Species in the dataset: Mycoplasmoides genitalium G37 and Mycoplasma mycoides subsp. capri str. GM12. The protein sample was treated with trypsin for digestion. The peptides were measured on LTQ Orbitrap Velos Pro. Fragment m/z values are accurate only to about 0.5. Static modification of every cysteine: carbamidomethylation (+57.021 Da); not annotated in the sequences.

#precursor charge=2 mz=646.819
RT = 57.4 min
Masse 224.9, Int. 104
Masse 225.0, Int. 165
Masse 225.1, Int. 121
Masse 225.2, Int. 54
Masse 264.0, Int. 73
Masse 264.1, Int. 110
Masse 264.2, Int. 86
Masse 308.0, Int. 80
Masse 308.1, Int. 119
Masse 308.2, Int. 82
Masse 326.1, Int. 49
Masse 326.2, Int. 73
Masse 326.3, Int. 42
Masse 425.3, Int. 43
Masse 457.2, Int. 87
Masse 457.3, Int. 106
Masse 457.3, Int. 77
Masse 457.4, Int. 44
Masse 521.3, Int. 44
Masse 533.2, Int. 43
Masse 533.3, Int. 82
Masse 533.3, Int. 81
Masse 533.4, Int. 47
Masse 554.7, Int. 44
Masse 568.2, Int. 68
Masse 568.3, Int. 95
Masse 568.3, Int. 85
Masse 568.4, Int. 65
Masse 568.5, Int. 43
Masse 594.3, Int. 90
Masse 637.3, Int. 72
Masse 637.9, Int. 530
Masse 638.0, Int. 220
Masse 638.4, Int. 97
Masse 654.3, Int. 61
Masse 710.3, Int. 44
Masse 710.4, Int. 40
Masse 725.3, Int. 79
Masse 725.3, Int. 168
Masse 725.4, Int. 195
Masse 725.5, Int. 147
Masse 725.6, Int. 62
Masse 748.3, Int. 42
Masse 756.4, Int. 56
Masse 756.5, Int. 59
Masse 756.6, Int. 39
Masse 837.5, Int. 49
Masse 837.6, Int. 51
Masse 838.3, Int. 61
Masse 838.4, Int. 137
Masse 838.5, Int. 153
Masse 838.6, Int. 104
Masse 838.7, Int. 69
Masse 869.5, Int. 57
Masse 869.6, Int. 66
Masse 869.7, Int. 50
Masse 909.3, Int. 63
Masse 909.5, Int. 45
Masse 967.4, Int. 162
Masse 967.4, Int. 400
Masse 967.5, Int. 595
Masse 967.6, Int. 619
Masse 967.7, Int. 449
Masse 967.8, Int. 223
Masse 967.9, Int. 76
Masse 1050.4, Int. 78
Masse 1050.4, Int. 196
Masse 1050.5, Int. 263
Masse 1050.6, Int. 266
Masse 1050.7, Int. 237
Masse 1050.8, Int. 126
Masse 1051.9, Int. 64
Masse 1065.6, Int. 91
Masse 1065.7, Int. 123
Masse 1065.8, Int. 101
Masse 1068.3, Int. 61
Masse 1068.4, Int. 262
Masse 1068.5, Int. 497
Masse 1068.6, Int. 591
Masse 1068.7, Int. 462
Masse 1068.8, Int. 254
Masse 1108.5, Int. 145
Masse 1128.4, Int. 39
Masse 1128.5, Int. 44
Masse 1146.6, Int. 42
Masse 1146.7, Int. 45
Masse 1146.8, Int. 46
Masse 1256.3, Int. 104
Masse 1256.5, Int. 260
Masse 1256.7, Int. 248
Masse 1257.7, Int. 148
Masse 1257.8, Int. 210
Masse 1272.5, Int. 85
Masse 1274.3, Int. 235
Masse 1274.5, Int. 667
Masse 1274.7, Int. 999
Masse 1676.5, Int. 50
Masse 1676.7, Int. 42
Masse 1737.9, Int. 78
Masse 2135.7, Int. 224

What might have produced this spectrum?
SHTEIAAFTGMK, 99%

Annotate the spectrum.
225.0 -> b2; 308.1 -> b3-H2O; 326.2 -> b3; 568.3 -> b5; 594.3 -> y11-H2O^2; 637.3 -> y6-NH3; 637.9 -> precursor-H2O^2; 654.3 -> y6; 710.3 -> b7; 725.4 -> y7; 838.5 -> y8; 967.6 -> y9; 1050.6 -> y10-H2O; 1068.6 -> y10; 1128.5 -> b11-H2O; 1146.8 -> b11

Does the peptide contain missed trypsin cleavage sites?
Missed sites: 0.

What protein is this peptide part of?
Dihydrolipoamide acetyltransferase component of pyruvate dehydrogenase complex (pdhC, A0AAE2JT52, Mycoplasma mycoides), residues 219 to 230.

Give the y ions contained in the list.
y6, y7, y8, y9 and y10.

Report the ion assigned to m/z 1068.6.
It is y10 at m/z 1068.6: the last 10 residues (TEIAAFTGMK), charge 1+.